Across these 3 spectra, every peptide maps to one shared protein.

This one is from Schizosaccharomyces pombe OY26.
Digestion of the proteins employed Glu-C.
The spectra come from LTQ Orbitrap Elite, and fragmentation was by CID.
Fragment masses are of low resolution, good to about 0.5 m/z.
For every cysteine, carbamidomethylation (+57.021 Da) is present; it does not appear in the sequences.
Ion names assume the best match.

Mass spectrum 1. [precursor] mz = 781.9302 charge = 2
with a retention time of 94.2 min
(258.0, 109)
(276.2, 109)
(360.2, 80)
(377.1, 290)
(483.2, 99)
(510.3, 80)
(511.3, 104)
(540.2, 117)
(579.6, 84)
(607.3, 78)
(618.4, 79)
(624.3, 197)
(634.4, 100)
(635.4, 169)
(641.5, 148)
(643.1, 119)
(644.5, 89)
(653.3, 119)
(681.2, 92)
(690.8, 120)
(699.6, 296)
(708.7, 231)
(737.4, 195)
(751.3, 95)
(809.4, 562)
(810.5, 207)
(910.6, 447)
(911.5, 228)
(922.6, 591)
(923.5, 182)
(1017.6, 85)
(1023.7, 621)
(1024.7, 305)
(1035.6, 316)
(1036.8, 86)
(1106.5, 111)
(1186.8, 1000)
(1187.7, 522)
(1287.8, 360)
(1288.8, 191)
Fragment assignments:
| m/z | ion |
|---|---|
| 276.2 | y2 +QE |
| 377.1 | y3 +T |
| 540.2 | y4 +Y |
| 653.3 | y5 +L |
| 809.4 | y6 +R |
| 922.6 | y7 +L |
| 1035.6 | y8 +I |
| 1106.5 | y9 +A |
| 641.5 | b7 |
| 910.6 | b9 +LR |
| 1023.7 | b10 +L |
| 1186.8 | b11 +Y |
| 1287.8 | b12 +T |
| 644.5 | b12++ |
| 258.0 | y2-H2O |
| 360.2 | y3-NH3 |
| 635.4 | y5-H2O |
| 1017.6 | y8-H2O |
| 510.3 | b6-H2O |
| 511.3 | b6-NH3 |
| 624.3 | b7-NH3 |
| 737.4 | b8-NH3 |
| 810.5 | y6 iso1 |
| 911.5 | b9 iso1 |
| 923.5 | y7 iso1 |
| 1024.7 | b10 iso1 |
| 1036.8 | y8 iso1 |
| 1187.7 | b11 iso1 |
| 1288.8 | b12 iso1 |
Putative IDs:
- ALANSAILRLYTQE [very strong, 99%]

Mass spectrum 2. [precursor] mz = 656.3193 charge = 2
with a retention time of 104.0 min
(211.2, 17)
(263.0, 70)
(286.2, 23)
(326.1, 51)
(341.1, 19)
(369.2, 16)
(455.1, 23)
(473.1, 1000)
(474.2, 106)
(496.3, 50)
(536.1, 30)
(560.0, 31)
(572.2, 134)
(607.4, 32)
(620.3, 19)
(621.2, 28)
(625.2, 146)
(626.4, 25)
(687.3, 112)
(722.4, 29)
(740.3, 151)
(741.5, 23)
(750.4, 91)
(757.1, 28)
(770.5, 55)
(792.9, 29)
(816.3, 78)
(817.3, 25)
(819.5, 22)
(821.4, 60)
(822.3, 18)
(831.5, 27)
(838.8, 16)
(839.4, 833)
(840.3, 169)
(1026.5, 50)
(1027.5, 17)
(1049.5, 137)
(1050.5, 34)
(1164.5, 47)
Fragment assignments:
| m/z | ion |
|---|---|
| 263.0 | y2 +DE |
| 473.1 | y4 +PI |
| 572.2 | y5 +V |
| 687.3 | y6 +D |
| 816.3 | y7 +E |
| 1026.5 | y9 +PL |
| 286.2 | b3 +VDA |
| 496.3 | b5 +PL |
| 625.2 | b6 +E |
| 740.3 | b7 +D |
| 839.4 | b8 +V |
| 1049.5 | b10 +PI |
| 1164.5 | b11 +D |
| 455.1 | y4-H2O |
| 722.4 | b7-H2O |
| 821.4 | b8-H2O |
| 474.2 | y4 iso1 |
| 626.4 | b6 iso1 |
| 817.3 | y7 iso1 |
| 840.3 | b8 iso1 |
| 1027.5 | y9 iso1 |
| 1050.5 | b10 iso1 |
Putative IDs:
- VDAPLEDVPIDE [very strong, 99%]

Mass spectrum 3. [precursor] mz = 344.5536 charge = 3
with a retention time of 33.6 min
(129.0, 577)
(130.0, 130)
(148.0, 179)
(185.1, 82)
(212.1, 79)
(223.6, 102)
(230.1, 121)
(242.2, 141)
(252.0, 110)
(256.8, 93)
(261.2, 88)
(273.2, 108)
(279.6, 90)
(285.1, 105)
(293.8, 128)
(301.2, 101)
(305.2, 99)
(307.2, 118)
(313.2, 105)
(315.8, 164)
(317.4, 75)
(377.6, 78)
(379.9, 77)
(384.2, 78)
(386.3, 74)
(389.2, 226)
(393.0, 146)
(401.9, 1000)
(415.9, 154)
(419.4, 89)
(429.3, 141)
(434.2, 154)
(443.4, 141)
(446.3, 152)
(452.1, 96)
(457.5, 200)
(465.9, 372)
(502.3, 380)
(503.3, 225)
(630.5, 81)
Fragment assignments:
| m/z | ion |
|---|---|
| 148.0 | y1 +E |
| 261.2 | y2 +L |
| 389.2 | y3 +K |
| 502.3 | y4 +L |
| 630.5 | y5 +K |
| 315.8 | y5++ |
| 401.9 | y7++ +TA |
| 465.9 | y8++ +K |
| 230.1 | b2 +TK |
| 386.3 | b7++ |
| 212.1 | b2-H2O |
| 384.2 | b4-H2O |
Putative IDs:
- TKTAKLKLE [very strong, 99%]

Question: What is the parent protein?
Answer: Putative leucine--tRNA ligase, cytoplasmic (lrs1, Q10490).

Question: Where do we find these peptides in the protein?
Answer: TKTAKLKLE (13-21), VDAPLEDVPIDE (48-59), ALANSAILRLYTQE (779-792).

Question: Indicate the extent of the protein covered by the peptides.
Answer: The protein has 1111 residues and they cover 35 of them (3%).